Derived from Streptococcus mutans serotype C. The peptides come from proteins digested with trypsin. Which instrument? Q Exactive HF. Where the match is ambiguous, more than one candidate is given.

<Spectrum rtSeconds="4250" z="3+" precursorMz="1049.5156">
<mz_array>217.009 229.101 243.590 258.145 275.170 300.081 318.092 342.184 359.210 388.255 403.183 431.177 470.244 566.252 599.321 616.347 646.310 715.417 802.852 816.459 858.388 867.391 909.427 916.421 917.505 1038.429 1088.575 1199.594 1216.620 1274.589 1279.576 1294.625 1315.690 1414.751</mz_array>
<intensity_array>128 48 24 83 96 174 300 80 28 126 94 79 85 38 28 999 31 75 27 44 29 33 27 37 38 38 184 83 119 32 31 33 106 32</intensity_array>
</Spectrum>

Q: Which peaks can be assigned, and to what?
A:
| m/z | ion |
|---|---|
| 229.101 | int(PM) |
| 258.145 | y2-NH3 |
| 275.170 | y2 |
| 300.081 | b3-H2O |
| 318.092 | b3 |
| 342.184 | int(PML) |
| 388.255 | y3 |
| 403.183 | a4 |
| 431.177 | b4 |
| 599.321 | y5-NH3 |
| 616.347 | y5 |
| 646.310 | b6 |
| 715.417 | y6 |
| 802.852 | b15 2+ |
| 816.459 | y7 |
| 858.388 | b16-NH3 2+ |
| 916.421 | b17 2+ |
| 917.505 | y8 |
| 1038.429 | b9 |
| 1088.575 | y10 |
| 1199.594 | y11-NH3 |
| 1216.620 | y11 |
| 1279.576 | b12 |
| 1294.625 | y24 2+ |
| 1315.690 | y12 |
| 1414.751 | y13 |

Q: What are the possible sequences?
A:
#1 DSDIKSYNDIAGHSTQVVQGNTTVPMLQK (99%)

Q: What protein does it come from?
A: Amino acid ABC transporter substrate-binding protein (IGS65_008915, A0AAX1K2E1), residues 125 to 153.

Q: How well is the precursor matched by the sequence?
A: m/z calculated: 1049.5189. Resulting error: -3.2 ppm.

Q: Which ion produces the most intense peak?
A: The m/z 616.347 peak is y5, meaning the last 5 residues (PMLQK), charge 1+.

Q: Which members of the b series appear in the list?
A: b3, b4, b6, b9, b12, b15 and b17.